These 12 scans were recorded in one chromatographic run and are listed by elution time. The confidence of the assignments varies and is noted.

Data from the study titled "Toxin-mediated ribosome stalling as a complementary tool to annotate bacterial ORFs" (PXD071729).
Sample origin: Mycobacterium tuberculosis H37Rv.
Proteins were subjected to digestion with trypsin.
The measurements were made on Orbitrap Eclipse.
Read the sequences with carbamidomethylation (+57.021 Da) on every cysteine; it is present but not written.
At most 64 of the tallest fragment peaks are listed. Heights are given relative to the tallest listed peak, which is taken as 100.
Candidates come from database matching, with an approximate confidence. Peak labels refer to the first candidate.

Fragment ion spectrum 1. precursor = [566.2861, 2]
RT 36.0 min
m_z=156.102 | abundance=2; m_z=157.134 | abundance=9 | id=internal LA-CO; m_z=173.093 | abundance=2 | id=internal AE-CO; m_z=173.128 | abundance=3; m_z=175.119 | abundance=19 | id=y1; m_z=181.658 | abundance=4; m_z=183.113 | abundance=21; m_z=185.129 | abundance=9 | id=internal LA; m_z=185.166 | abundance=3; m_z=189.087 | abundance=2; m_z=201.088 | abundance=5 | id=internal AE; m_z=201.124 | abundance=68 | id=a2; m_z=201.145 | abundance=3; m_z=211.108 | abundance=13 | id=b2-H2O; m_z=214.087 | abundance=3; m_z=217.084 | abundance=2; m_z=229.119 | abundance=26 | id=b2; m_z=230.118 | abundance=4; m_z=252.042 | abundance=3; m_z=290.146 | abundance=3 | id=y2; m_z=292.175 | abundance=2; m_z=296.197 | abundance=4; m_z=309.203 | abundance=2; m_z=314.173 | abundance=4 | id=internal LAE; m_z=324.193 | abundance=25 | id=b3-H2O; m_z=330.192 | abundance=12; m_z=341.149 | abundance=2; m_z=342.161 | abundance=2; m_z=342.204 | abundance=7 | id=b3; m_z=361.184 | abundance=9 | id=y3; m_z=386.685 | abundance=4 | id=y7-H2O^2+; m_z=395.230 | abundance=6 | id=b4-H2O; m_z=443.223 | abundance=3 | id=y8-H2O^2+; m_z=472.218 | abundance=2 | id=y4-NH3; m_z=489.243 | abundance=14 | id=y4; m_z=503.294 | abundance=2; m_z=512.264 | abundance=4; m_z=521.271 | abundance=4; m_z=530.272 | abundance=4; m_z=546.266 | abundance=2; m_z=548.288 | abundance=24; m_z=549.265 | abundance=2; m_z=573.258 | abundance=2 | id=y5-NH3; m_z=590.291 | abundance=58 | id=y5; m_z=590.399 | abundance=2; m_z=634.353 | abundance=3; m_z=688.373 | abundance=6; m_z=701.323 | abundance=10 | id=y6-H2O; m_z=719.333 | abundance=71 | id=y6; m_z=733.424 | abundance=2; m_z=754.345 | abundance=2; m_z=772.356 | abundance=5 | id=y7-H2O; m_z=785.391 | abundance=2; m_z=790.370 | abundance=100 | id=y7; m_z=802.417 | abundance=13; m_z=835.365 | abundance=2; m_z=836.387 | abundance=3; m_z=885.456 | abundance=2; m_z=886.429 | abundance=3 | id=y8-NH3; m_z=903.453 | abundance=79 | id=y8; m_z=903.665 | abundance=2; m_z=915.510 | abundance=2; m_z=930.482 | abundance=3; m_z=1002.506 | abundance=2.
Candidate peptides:
1. EVLAETQADR	99%

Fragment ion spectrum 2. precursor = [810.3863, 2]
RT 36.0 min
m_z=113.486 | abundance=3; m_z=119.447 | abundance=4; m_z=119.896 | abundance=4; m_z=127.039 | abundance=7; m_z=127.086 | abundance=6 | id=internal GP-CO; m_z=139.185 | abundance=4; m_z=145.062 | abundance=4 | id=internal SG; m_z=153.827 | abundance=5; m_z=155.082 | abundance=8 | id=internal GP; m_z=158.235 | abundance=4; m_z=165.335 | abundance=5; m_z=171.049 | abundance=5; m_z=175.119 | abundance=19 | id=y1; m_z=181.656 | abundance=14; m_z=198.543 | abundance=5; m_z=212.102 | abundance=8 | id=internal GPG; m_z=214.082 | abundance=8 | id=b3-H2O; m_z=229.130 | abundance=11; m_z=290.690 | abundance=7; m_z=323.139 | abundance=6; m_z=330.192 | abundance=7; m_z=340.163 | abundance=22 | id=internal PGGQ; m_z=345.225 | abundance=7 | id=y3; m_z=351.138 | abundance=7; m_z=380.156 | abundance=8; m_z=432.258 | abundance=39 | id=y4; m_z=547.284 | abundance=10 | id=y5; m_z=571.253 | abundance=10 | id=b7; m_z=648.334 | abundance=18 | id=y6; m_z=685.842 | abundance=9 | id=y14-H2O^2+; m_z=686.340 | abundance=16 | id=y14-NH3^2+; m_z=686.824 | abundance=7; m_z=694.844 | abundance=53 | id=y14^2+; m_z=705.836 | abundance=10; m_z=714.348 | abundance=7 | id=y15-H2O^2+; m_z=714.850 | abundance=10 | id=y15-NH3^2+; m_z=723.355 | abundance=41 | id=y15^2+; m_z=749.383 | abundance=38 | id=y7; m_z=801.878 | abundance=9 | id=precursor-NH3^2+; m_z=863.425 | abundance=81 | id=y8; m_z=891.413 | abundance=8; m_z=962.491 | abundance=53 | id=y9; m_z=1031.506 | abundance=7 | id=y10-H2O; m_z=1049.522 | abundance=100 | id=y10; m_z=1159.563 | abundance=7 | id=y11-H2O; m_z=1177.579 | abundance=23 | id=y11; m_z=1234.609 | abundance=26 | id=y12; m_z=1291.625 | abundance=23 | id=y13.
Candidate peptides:
1. SSGPGGQSVNTTDSAVR	99%

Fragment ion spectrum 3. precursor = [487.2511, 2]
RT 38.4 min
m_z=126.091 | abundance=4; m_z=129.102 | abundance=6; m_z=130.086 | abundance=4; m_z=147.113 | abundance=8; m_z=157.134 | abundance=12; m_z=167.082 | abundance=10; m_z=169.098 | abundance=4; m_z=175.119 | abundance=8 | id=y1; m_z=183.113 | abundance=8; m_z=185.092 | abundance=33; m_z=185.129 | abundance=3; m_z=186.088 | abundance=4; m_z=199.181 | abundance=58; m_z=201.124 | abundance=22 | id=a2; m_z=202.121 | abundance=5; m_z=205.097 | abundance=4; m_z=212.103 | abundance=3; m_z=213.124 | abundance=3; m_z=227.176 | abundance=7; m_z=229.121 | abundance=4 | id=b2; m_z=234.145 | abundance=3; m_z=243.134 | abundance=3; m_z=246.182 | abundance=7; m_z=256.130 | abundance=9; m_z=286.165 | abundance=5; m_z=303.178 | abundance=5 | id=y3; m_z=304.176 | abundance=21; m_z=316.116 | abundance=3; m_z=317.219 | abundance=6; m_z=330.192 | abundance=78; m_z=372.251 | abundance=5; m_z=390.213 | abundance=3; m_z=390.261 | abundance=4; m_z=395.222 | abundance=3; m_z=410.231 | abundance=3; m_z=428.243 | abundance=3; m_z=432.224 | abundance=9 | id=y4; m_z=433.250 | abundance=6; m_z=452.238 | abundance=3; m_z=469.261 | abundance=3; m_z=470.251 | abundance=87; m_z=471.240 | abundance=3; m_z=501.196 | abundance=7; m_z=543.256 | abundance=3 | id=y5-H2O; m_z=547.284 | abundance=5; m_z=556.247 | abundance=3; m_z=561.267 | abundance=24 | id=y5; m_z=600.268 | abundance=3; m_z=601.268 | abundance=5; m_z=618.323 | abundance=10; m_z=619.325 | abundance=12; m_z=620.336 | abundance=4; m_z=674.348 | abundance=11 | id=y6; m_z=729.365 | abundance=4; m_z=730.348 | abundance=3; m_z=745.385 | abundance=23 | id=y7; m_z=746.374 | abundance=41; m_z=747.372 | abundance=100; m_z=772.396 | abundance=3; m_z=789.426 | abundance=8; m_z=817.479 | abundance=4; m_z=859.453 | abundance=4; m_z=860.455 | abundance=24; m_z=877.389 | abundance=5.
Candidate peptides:
1. EVALEEGAR	90%

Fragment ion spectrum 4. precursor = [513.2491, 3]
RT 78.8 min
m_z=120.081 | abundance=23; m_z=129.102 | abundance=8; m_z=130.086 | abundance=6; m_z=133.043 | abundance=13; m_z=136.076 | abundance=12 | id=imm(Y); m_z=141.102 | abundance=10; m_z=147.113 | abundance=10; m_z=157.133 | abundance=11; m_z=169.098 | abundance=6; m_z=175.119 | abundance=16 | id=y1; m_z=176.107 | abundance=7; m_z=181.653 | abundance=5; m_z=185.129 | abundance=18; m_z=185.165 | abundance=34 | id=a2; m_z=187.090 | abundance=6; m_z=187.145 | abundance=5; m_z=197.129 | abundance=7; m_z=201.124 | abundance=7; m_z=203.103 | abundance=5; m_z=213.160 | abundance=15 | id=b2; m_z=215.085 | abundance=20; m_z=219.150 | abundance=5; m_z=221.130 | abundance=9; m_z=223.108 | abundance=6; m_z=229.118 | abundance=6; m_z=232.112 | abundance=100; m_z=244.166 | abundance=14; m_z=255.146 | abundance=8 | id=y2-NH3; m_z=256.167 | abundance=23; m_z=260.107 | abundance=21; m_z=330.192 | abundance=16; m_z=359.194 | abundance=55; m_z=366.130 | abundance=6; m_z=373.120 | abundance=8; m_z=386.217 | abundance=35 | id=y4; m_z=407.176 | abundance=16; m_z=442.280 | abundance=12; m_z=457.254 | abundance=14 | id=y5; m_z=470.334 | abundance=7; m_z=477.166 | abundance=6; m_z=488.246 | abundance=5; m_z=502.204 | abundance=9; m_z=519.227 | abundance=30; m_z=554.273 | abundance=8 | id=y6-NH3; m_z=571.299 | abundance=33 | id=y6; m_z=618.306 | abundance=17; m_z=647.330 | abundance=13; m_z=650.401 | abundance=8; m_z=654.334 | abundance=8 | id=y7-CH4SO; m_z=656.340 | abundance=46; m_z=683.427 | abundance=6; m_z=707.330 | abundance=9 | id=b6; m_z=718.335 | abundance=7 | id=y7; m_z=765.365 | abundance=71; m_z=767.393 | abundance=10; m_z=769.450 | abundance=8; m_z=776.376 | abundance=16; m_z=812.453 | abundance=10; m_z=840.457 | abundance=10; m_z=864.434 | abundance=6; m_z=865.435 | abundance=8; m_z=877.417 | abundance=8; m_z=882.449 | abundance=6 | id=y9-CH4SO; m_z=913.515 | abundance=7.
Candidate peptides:
1. IVESYDLM(ox)NAGGPR	99%
Another precursor seems to contribute: CVFVCPDK (2+, m/z 512.73): y1 147.113, b2 260.107, y3 359.194, b3 407.176, y4 519.227, y6 765.365, y7 864.434

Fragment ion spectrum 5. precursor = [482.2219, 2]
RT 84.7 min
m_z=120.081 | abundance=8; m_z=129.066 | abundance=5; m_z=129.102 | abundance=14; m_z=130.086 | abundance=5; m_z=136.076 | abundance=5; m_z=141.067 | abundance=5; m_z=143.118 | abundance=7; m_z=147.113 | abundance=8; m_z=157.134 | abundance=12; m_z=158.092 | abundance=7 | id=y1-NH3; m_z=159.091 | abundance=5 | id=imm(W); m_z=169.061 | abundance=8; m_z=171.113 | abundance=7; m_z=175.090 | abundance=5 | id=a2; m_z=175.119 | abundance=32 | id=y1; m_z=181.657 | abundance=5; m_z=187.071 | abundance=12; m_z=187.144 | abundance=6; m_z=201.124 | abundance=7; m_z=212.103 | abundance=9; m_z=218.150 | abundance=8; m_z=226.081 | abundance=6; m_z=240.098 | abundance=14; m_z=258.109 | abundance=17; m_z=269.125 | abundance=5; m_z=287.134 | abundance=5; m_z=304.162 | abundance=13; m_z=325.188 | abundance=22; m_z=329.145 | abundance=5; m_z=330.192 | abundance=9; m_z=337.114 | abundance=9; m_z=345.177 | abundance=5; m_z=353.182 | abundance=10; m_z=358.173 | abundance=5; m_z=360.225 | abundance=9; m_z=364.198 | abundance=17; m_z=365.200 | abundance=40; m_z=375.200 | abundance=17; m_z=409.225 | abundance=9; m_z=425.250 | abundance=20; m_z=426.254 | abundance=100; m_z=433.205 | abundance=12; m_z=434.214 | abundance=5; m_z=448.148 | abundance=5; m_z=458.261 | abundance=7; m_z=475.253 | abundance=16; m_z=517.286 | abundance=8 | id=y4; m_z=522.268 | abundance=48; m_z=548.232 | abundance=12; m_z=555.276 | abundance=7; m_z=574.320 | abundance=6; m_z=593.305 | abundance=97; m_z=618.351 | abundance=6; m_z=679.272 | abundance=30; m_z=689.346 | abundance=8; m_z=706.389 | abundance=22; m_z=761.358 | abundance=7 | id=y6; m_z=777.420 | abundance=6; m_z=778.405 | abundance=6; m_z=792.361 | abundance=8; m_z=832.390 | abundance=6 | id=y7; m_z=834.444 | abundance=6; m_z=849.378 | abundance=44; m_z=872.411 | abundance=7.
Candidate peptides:
1. MAEDGWVR	90%
Another precursor seems to contribute: KTDLNANDVDAAAK (3+, m/z 482.58): y1 147.113, y2 218.150, b3 345.177, y4 360.225, b4 458.261, y5 475.253, y6 574.320, y7 689.346, b8 872.411

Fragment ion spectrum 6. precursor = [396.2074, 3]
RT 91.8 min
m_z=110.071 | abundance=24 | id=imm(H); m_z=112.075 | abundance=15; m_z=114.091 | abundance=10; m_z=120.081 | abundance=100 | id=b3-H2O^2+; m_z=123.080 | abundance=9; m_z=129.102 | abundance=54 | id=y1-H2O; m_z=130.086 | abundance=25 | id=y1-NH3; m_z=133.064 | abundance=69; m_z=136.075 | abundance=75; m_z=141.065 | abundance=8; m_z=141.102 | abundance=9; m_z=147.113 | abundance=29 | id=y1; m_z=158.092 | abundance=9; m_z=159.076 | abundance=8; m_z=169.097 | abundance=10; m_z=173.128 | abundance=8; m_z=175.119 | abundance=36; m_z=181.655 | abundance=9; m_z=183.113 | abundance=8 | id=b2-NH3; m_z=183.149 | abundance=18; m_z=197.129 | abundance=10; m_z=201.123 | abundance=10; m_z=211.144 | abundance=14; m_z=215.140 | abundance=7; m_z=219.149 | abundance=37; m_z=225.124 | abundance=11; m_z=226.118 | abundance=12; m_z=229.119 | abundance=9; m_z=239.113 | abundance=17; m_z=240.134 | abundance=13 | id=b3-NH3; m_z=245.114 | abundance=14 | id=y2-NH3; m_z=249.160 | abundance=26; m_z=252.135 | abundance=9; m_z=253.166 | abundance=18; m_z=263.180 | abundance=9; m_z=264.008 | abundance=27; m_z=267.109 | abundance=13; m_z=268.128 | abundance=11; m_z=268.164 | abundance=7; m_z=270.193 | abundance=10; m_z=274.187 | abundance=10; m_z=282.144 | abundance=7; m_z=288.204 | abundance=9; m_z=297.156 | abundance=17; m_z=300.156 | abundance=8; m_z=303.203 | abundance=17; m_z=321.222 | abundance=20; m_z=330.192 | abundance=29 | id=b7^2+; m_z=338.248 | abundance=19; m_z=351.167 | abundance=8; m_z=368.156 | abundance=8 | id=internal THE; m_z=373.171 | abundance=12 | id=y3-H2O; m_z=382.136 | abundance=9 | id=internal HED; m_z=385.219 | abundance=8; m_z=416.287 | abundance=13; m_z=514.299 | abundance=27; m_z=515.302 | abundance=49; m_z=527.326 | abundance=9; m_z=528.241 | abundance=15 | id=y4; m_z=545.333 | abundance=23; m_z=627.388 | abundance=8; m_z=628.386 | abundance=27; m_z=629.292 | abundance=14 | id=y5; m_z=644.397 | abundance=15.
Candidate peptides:
1. KAGTTVTHEDK	90%

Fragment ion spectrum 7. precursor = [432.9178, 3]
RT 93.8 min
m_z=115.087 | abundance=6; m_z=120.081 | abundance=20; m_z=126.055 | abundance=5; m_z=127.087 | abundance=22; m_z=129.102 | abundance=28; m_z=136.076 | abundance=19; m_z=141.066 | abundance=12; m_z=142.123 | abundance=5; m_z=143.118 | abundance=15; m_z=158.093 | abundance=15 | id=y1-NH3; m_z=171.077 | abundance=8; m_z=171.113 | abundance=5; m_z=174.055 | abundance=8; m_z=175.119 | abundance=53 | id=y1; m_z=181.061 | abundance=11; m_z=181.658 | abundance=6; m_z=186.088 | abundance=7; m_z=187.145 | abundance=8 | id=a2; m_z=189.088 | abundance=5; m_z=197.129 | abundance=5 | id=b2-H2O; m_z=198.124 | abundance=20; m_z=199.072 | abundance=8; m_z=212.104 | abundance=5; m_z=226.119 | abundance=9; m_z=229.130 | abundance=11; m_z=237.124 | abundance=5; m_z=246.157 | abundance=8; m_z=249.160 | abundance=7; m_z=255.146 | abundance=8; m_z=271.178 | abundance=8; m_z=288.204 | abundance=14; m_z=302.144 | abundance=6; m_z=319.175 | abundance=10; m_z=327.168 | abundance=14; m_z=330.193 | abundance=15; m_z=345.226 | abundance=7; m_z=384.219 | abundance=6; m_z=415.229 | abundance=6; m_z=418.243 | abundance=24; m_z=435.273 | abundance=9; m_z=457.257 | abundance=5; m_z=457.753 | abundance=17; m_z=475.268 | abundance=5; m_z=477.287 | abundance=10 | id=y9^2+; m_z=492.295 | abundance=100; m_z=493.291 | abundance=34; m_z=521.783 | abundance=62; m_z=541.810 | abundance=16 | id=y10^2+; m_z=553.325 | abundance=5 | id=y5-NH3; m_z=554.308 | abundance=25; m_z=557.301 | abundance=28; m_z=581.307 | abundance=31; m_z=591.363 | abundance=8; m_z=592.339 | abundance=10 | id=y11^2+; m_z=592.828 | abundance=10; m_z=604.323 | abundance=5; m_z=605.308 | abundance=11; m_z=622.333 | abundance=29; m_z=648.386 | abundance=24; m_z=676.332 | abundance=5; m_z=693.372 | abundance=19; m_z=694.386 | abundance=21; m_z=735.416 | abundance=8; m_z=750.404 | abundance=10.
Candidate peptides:
1. LTEALAQAPARR	90%
Another precursor seems to contribute: GLLYVSGR (2+, m/z 432.75): b2 171.113, y3 319.175, y4 418.243, y5 581.307, y6 694.386

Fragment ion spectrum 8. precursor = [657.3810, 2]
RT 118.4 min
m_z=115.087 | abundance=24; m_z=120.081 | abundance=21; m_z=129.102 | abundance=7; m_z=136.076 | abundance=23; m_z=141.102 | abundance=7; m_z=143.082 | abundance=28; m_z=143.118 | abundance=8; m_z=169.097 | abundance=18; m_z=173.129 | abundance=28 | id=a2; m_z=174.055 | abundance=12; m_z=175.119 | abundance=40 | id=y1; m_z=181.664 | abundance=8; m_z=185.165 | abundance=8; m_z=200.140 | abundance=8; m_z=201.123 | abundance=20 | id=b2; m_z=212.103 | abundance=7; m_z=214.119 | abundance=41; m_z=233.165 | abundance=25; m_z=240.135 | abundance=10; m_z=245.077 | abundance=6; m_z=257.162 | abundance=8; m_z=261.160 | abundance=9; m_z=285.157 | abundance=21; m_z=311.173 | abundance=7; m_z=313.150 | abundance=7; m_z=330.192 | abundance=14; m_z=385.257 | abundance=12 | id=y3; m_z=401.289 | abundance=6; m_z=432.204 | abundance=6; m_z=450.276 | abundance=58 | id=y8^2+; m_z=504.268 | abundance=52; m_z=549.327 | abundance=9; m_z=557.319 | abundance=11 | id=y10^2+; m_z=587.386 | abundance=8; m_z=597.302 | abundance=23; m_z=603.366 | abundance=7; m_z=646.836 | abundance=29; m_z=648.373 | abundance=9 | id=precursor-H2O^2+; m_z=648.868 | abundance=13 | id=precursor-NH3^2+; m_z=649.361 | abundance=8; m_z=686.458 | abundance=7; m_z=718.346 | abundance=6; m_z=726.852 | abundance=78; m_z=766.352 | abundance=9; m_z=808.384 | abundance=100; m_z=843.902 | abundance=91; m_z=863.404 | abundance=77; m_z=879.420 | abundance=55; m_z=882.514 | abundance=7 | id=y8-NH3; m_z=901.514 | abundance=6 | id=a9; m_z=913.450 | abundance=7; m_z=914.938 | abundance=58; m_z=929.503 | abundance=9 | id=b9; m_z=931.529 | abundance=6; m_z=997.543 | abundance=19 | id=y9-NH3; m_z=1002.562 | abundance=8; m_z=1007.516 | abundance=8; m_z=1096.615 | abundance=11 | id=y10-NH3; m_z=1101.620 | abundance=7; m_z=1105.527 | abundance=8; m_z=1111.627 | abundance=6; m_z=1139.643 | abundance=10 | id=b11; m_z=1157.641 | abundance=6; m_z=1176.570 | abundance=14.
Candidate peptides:
1. SLVDTSGLRPLR	90%

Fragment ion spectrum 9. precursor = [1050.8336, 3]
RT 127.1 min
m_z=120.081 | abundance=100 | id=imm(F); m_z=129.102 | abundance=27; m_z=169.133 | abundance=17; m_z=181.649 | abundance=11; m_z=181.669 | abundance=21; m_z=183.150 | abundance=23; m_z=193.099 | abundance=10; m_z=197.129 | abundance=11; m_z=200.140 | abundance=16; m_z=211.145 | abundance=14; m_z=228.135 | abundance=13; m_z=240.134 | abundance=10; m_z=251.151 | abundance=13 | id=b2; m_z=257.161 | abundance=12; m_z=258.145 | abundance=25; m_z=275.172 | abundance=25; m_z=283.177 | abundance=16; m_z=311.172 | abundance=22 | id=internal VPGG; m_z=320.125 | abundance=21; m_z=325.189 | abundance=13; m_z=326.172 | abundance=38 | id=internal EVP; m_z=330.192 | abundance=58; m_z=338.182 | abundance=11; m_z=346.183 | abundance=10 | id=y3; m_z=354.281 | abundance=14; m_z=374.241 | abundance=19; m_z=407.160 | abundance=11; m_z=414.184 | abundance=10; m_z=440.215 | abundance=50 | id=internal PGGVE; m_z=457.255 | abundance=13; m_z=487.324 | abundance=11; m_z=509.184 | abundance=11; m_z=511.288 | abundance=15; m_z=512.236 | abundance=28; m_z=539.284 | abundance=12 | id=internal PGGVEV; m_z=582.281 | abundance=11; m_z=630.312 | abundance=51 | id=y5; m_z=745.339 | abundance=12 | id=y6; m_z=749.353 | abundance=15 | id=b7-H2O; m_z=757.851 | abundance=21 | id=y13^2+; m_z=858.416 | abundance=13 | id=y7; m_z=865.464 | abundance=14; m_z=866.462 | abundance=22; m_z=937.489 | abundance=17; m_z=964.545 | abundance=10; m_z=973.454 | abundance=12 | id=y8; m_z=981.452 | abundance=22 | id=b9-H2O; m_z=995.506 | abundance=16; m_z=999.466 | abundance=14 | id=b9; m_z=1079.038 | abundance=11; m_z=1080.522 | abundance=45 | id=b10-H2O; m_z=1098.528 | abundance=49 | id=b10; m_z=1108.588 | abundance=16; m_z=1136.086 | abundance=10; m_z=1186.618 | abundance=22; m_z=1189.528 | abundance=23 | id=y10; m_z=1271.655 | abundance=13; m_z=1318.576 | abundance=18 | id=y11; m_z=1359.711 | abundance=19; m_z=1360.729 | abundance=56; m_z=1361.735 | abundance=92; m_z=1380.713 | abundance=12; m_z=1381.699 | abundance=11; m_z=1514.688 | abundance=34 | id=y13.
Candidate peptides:
1. LHEGQTTMTVPGGVEVPVETDDIDHFGNR	90%

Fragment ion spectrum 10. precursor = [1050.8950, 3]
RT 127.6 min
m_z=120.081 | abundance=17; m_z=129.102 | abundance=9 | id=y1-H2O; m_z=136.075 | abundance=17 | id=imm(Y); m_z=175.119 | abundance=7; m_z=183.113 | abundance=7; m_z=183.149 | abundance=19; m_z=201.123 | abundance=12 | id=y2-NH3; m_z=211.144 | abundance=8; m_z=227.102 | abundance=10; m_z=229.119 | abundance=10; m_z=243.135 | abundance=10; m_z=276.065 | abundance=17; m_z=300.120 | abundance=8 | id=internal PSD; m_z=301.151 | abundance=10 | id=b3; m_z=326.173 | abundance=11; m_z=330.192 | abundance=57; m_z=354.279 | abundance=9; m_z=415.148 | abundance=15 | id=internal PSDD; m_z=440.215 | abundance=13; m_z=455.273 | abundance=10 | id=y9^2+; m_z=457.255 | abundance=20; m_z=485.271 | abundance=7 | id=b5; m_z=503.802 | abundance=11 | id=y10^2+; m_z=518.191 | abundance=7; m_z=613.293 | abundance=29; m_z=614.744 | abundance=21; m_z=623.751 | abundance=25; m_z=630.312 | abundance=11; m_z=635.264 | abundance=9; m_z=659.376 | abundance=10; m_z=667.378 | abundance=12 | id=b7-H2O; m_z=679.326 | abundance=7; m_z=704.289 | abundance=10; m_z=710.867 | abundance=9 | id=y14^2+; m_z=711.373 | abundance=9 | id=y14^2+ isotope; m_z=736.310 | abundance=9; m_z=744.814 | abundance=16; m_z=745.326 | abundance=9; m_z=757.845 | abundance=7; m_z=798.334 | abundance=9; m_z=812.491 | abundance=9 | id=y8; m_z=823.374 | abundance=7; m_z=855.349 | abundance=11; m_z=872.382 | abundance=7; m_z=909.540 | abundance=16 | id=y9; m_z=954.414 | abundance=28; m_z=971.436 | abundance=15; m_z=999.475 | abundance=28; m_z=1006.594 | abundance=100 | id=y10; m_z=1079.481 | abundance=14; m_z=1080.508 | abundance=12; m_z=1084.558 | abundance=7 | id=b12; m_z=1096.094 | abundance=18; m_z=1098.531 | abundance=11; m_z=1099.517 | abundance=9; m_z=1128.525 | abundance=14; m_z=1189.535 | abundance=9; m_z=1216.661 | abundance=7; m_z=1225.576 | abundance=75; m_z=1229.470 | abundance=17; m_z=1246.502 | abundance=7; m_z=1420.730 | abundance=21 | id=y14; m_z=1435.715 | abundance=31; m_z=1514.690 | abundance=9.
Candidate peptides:
1. TAQIATVDLGGGLGISYLPSDDPPPIAELAAK	60%
2. something else	40%

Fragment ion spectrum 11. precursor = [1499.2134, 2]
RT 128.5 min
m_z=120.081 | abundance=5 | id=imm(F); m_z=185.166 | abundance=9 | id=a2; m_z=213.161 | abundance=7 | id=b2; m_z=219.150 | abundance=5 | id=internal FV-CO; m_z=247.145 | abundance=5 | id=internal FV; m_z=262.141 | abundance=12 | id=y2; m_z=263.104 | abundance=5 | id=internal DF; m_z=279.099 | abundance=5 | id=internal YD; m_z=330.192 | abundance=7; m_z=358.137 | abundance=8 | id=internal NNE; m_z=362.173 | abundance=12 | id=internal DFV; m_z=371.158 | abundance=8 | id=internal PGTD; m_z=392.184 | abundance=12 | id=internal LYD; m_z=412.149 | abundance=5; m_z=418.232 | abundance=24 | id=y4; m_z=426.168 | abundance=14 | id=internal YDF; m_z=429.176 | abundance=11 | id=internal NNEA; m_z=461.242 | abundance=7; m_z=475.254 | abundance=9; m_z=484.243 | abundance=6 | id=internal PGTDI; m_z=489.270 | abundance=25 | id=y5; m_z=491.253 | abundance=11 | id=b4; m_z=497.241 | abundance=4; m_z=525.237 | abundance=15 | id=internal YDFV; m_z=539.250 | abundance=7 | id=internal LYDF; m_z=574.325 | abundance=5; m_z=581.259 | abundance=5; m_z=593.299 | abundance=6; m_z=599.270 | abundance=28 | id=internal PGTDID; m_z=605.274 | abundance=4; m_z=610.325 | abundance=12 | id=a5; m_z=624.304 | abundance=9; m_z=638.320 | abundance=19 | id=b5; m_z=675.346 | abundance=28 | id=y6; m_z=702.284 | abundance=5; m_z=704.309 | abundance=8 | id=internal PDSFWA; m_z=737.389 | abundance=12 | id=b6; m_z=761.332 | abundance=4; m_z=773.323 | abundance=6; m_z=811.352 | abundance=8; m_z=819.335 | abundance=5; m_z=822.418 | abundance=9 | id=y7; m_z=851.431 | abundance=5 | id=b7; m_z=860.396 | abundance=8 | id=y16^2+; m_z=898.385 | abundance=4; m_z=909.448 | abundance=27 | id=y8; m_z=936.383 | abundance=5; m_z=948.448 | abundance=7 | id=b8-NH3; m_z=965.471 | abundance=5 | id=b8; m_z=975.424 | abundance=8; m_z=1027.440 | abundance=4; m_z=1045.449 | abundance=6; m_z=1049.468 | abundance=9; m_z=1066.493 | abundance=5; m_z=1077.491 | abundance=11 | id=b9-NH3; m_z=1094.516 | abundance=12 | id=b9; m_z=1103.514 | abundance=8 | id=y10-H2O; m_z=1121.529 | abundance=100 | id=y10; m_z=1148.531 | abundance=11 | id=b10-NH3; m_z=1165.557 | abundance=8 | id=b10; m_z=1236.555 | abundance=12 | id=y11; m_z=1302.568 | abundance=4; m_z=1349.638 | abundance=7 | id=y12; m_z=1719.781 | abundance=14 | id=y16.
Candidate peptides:
1. VLYDFVNNEALPGTDIDPDSFWAGVDK	99%

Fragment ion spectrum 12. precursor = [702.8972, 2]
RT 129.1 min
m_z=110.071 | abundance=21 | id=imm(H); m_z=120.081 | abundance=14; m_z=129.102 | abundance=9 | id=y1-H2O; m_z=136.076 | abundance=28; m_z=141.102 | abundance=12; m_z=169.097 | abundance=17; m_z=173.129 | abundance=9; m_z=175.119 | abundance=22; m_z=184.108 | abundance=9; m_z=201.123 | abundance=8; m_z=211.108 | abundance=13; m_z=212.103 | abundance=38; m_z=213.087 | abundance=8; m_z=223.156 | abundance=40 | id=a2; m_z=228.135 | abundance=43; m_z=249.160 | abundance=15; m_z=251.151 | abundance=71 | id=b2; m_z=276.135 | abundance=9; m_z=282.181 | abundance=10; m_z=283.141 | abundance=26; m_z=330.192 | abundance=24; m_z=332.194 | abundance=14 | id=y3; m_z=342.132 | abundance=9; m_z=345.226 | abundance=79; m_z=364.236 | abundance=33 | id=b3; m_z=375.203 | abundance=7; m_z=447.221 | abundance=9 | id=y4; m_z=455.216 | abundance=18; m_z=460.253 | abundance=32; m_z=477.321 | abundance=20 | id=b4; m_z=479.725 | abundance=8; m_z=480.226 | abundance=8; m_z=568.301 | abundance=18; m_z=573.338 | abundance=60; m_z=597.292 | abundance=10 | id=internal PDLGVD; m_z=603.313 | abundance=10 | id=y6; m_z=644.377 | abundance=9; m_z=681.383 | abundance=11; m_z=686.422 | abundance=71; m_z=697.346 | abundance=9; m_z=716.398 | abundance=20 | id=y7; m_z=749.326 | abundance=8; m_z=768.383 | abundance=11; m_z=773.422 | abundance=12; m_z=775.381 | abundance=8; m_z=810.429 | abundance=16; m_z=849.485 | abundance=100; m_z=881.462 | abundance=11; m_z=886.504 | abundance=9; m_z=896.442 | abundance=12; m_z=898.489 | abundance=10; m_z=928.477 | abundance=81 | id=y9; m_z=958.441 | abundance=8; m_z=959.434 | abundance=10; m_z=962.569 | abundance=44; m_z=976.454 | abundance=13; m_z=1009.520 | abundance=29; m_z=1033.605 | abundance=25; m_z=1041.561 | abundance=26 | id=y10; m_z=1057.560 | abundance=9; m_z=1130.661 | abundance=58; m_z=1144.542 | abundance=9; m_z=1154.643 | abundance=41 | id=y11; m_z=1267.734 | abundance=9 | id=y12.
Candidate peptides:
1. HLIIPDLGVDGQK	99%
Another precursor seems to contribute: VQFQSGGANSPALYLLDGLR (3+, m/z 702.70): y1 175.119, b2 228.135, y3 345.226, b3 375.203, y4 460.253, y5 573.338, y6 686.422, b8 775.381, y7 849.485, y8 962.569, b10 976.454, y9 1033.605, y10 1130.661, b12 1144.542